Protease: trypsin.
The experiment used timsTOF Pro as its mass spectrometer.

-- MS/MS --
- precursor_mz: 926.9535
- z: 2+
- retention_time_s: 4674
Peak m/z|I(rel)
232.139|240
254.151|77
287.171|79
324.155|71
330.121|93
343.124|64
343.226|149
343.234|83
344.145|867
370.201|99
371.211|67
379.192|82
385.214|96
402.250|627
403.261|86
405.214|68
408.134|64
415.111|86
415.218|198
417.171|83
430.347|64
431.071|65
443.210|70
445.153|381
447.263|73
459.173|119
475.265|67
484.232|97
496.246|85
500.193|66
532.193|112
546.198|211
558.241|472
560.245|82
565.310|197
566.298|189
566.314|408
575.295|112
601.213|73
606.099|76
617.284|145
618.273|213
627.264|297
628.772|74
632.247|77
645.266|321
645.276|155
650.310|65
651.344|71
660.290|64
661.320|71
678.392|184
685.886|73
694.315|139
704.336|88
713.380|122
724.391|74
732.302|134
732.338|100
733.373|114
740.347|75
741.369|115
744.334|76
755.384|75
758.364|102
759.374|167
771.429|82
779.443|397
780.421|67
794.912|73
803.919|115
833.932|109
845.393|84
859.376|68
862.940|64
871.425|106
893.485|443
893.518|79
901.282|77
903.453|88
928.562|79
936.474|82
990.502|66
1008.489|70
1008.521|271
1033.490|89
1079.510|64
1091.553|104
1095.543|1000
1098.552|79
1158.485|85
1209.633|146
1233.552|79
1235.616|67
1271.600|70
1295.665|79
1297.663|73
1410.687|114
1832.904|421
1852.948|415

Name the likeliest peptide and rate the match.
IDDVDSLSDNTLYGIGR, probability 99%

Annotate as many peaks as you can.
232.139 [y(2)], 344.145 [b(3)], 385.214 [y(4)-NH3], 402.250 [y(4)], 415.218 [a(4)], 443.210 [b(4)], 447.263 [internal LYGI], 496.246 [y(9)-NH3²⁺], 558.241 [b(5)], 565.310 [y(5)], 627.264 [b(6)-H2O], 645.276 [b(6)], 678.392 [y(6)], 740.347 [b(7)-H2O], 755.384 [y(14)²⁺], 758.364 [b(7)], 779.443 [y(7)], 845.393 [b(8)], 893.485 [y(8)], 990.502 [y(9)-H2O], 1008.521 [y(9)], 1095.543 [y(10)], 1158.485 [b(11)-NH3], 1295.665 [y(12)], 1410.687 [y(13)]